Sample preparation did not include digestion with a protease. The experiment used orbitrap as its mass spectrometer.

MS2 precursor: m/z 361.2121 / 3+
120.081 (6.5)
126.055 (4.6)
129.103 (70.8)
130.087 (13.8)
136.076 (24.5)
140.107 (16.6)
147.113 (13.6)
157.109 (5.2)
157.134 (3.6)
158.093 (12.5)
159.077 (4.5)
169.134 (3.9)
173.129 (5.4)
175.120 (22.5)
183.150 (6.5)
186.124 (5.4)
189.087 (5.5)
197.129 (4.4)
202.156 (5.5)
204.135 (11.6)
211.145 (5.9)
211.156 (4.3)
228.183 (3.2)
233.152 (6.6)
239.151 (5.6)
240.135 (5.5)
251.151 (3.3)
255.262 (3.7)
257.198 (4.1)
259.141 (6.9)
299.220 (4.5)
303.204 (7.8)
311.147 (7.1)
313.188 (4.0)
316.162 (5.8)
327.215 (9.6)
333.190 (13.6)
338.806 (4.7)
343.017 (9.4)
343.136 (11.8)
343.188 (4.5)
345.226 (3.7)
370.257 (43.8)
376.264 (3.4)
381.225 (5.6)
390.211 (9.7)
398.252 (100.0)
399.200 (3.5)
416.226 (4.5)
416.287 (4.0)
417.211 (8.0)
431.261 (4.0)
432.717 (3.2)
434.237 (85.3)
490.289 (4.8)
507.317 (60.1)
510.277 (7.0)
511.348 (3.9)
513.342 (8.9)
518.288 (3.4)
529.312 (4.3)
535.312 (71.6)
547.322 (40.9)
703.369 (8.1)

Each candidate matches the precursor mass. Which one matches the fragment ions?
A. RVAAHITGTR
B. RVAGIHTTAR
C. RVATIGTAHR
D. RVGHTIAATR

A, that is, RVAAHITGTR. Matched b and y ion counts: 7 for A, 2 for B, 2 for C and 1 for D.

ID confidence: almost certain
Interpreted peaks: 398.252 b4 | 434.237 y4 | 535.312 b5 | 507.317 a5 | 370.257 a4 | 547.322 y5 | 175.120 y1 | 333.190 y3 | 158.093 y1-17 | 327.215 b3 | 417.211 y4-17 | 259.141 y2-17 | 316.162 y3-17 | 381.225 b4-17 | 239.151 b2-17 | 157.109 y1-18 | 299.220 a3 | 159.077 int. TG | 416.226 y4-18 | 529.312 y5-18 | 518.288 b5-17 | 251.151 int. HI | 228.183 a2